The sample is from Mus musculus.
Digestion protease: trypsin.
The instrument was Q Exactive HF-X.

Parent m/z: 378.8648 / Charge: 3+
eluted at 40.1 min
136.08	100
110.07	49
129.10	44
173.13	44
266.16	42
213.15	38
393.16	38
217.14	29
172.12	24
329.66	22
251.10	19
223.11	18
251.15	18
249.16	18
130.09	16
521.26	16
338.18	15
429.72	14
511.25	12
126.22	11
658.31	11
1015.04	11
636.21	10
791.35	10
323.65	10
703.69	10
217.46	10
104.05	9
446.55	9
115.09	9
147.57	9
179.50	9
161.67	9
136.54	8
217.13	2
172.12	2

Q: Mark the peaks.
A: 393.16 -> y3 +PC(mmts)K, 521.26 -> y4 +K, 658.31 -> y5 +H, 329.66 -> y5^2, 429.72 -> y7^2 +SI, 511.25 -> y8^2 +Y, 129.10 -> y1-H2O, 130.09 -> y1-NH3, 249.16 -> a2, 223.11 -> int(YS-CO), 251.10 -> int(YS), 251.15 -> int(IH), 338.18 -> int(SIH), 110.07 -> imm. H, 136.08 -> imm. Y

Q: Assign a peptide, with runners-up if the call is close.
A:
1) LYSIHKPC(mmts)K: confident

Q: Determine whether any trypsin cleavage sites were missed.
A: The peptide contains none.

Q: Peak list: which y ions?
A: y3, y4, y5, y7 and y8.